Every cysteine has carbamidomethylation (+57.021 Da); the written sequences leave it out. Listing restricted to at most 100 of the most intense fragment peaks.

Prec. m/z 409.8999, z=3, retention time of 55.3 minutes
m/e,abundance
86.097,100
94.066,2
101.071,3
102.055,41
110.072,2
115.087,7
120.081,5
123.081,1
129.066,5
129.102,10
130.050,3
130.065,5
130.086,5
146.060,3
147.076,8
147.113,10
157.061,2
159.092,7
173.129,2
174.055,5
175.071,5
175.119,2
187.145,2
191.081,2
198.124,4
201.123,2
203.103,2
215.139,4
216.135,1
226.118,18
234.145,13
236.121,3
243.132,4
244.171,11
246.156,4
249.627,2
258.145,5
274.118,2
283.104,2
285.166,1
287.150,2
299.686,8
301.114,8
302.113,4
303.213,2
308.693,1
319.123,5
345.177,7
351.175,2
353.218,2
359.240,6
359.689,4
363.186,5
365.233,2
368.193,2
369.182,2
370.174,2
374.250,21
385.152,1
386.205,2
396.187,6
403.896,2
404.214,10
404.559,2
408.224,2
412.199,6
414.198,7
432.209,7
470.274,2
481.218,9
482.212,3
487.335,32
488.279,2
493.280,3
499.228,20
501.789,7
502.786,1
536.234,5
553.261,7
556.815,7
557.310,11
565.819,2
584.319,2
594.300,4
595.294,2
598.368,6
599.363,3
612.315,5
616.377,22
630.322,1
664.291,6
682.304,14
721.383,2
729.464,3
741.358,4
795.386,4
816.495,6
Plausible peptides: {"PQWSLELARK": "99%"}
Modified residues: none
Monoisotopic mass: 1226.6772 Da
Mass error: +0.6 ppm
Source protein: Transcription initiation factor TFIID subunit 2 (TAF2, Q6P1X5)
Position in protein: 1101-1110
Protein's organism: Homo sapiens
Fragment annotation:
y1	147.113
y2	303.213
y3	374.250
y4	487.335
y4^2+	244.171
y5	616.377
y5^2+	308.693
y6	729.464
y6^2+	365.233
y7	816.495
y8^2+	501.789
y9^2+	565.819
b2	226.118
b3	412.199
b4	499.228
b5	612.315
b6	741.358
y1-H2O	129.102
y1-NH3	130.086
y5-H2O	598.368
y5-H2O^2+	299.686
y8-NH3^2+	493.280
y9-H2O^2+	556.815
y9-NH3^2+	557.310
b4-H2O	481.218
b5-H2O	594.300
b5-NH3	595.294
a2	198.124
a5	584.319
parent-H2O^3+	403.896
SL-CO internal	173.129
SL internal	201.123
LE-CO internal	215.139
LE internal	243.132
WS internal	274.118
ELAR internal	470.274
imm(L/I)	86.097
imm(Q)	101.071
imm(E)	102.055
imm(W)	159.092

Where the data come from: The sample was obtained from Homo sapiens. The digest was prepared with trypsin. Fragment ions were generated by HCD.